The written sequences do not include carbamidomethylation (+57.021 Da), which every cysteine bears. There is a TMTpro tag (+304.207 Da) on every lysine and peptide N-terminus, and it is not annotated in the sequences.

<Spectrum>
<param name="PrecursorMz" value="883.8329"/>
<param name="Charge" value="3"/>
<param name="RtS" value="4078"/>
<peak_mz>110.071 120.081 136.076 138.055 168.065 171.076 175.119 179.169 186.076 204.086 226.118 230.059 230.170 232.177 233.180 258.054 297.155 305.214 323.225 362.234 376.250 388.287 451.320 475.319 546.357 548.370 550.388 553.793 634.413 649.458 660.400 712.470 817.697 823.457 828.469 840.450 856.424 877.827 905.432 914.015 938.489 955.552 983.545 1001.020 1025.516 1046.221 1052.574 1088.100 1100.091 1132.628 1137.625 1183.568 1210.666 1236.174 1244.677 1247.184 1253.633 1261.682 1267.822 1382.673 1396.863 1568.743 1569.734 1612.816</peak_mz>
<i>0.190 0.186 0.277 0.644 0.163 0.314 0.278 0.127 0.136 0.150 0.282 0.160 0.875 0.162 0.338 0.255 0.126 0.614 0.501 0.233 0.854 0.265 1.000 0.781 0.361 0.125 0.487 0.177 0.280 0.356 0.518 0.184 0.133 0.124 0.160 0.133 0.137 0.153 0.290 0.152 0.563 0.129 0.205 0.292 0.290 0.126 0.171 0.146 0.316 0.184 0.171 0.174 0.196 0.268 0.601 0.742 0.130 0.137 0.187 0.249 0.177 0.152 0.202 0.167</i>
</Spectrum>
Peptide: AVANYDSVEEGEKVVK (99%)
Modified residues: only the fixed ones
Elemental formula: C99[13C]21H196N22[15N]6O37
Calculated monoisotopic mass: 2648.4843 Da
Bond coverage: 13 of 15
Order not shown by the fragments: V8-E9, G11-E12
Ion assignments:
451.320 → y1
376.250 → b1
475.319 → b2
305.214 → whole tag
938.489 → b6
660.400 → b4
550.388 → y2
546.357 → b3
649.458 → y3
1100.091 → b15 2+
1001.020 → b13 2+
1025.516 → b7
634.413 → y6 2+
136.076 → imm(Y)
1382.673 → b10
1569.734 → b12 13C
1267.822 → y6
1396.863 → y7
1137.625 → y15 2+
1052.574 → y13 2+
877.827 → p-H2O 3+
914.015 → y11 2+
1568.743 → b12
1088.100 → y14 2+
1253.633 → b9
823.457 → b5

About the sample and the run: The biological material was derived from Homo sapiens. The peptides result from digestion with trypsin. The instrument in this experiment was Orbitrap Exploris 480; ions were fragmented by HCD.